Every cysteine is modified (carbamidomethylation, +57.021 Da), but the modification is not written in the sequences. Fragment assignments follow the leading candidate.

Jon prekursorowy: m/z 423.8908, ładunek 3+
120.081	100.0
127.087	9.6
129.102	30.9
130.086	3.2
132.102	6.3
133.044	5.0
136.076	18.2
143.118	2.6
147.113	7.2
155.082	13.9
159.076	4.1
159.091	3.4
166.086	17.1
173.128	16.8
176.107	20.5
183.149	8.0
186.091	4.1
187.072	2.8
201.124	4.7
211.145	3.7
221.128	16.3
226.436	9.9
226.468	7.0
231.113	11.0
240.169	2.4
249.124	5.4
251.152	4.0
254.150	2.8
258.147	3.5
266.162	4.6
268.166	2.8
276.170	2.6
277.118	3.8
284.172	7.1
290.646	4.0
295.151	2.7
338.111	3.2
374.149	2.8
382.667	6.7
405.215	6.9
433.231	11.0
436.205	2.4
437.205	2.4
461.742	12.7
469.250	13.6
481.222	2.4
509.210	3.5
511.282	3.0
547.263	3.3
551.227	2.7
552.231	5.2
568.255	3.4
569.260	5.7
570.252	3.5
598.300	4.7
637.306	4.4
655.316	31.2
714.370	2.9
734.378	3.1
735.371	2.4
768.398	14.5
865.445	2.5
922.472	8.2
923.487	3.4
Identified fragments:
147.113,y1 +K
284.172,y2 +H
469.250,y5 +GGA
598.300,y6 +E
655.316,y7 +G
768.398,y8 +L
865.445,y9 +P
433.231,y9^2
922.472,y10 +G
461.742,y10^2
511.282,y11^2 +V
249.124,b2 +FT
405.215,b4 +VG
129.102,y1-H2O
130.086,y1-NH3
266.162,y2-H2O
290.646,y6-H2O^2
637.306,y7-H2O
231.113,b2-H2O
221.128,a2
127.087,internal GP-CO
155.082,internal GP
159.076,internal GE-CO
173.128,internal TV-CO
183.149,internal PL-CO
187.072,internal GE
201.124,internal TV
211.145,internal PL
254.150,internal VGP
258.147,internal TVG
268.166,internal GPL
120.081,imm. F
Peptide matches:
#1 FTVGPLGEGGAHK | 99%
Elemental formula: C57H88N16O17
Precursor error: -0.6 ppm
Explained intensity: 69%
Precursor neutral mass: 1268.651 Da
Specificity: one end was not made by the enzyme
Stretches of unproven order: F1-T2, G9-A11

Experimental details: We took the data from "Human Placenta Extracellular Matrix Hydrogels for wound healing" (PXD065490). The sample derives from Homo sapiens. Experimental condition: material: decellularized placental extracellular matrix. The protein sample was treated with trypsin for digestion. Instrument of acquisition: Orbitrap Exploris 480.